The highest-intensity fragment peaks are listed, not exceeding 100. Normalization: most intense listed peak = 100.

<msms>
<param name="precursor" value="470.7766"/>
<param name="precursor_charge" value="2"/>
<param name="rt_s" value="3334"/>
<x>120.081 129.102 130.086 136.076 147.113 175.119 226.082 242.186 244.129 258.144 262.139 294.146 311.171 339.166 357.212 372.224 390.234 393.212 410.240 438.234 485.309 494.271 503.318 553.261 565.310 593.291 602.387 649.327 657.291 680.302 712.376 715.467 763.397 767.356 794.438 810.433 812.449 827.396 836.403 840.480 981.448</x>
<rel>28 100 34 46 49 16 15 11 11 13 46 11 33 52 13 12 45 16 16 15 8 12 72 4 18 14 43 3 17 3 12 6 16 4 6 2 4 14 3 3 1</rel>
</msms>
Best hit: [Gln->pyro-Glu]-QNLVIKDK 99%
PTMs: cyclisation to pyroglutamate on the N-terminus; Molecular formula: C42H73N11O13; Precursor error: -0.3 ppm; Bonds covered: 6 of 7; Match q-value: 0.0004; From protein: F-box DNA helicase 1 (FBH1, Q8NFZ0); Protein positions: 800-807; Protein's organism: Homo sapiens
Labelled peaks:
* 129.10 = y1-H2O
* 130.09 = y1-NH3
* 147.11 = y1
* 226.08 = b2
* 242.19 = int. IK
* 244.13 = y2-H2O
* 262.14 = y2
* 311.17 = a3
* 339.17 = b3
* 357.21 = int. IKD
* 372.22 = y3-H2O
* 390.23 = y3
* 410.24 = a4
* 438.23 = b4
* 485.31 = y4-H2O
* 503.32 = y4
* 602.39 = y5
* 715.47 = y6
* 794.44 = b7

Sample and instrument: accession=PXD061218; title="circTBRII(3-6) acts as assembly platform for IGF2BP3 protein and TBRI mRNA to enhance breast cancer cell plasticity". In terms of species, the sample is from Homo sapiens. The protease used was trypsin. The peptide ions were fragmented by HCD; the mass spectrometer was Orbitrap Exploris 480.